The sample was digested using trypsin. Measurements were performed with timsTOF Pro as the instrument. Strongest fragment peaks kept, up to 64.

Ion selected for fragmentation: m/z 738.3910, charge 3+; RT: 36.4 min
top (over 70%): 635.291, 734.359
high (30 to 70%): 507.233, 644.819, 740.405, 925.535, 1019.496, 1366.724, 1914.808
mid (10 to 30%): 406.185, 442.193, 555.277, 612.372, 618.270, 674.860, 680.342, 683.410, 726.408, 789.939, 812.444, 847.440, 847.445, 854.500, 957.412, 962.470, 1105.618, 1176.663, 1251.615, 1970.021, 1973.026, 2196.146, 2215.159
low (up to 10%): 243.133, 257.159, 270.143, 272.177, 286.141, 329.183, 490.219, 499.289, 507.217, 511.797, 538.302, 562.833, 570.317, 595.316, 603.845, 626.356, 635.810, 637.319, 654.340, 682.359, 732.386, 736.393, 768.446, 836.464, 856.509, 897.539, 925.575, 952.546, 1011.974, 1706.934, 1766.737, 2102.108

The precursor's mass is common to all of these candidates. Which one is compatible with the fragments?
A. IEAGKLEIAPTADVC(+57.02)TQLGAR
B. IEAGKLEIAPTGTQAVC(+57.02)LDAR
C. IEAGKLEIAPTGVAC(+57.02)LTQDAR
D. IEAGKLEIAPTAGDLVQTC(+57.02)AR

(D)

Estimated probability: 99%
Marked peaks: 243.133 -> b2; 257.159 -> int(AGK); 270.143 -> int(APT); 286.141 -> int(GDL); 329.183 -> int(VQT); 406.185 -> y3; 442.193 -> int(PTAGD); 499.289 -> b5; 507.233 -> y4; 511.797 -> b10(2+); 555.277 -> int(PTAGDL); 612.372 -> b6; 618.270 -> y5-17; 626.356 -> b13(2+); 635.291 -> y5; 635.810 -> y12-18(2+); 644.819 -> y12(2+); 674.860 -> b14-18(2+); 680.342 -> y13(2+); 732.386 -> precursor-18(3+); 734.359 -> y6; 740.405 -> b15(2+); 789.939 -> b16(2+); 847.445 -> y7; 854.500 -> b8; 897.539 -> a9; 925.535 -> b9; 962.470 -> y8; 1019.496 -> y9; 1105.618 -> b11-18; 1176.663 -> b12-18; 1366.724 -> b14; 1706.934 -> b17